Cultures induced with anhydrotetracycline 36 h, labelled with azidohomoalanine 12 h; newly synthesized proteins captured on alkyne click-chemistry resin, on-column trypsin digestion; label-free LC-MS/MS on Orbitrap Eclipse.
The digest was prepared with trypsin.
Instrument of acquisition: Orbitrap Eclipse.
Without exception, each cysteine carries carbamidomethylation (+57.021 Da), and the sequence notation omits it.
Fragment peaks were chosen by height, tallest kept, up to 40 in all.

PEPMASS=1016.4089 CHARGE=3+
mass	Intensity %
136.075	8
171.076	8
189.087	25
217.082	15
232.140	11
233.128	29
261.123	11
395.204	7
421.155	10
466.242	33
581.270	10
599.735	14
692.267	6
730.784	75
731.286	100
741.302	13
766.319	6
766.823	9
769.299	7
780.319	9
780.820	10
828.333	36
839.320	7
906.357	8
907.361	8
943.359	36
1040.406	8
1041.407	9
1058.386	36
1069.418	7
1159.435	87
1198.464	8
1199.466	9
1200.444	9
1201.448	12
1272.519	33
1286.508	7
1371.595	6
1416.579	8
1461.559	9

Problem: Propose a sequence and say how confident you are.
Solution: SEPYCGYQHYEFDVITDDSCDAYGR - firm

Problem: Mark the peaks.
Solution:
m/z 136.075: imm. Y
m/z 189.087: a2+
m/z 217.082: b2+
m/z 232.140: y2+
m/z 233.128: int(PY-CO)
m/z 261.123: int(PY)
m/z 395.204: y3+
m/z 421.155: int(PYC)
m/z 466.242: y4+
m/z 581.270: y5+
m/z 741.302: y6+
m/z 769.299: int(PYCGYQ)
m/z 828.333: y7+
m/z 943.359: y8+
m/z 1058.386: y9+
m/z 1159.435: y10+
m/z 1272.519: y11+
m/z 1371.595: y12+

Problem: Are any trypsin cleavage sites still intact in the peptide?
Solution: Count: 0.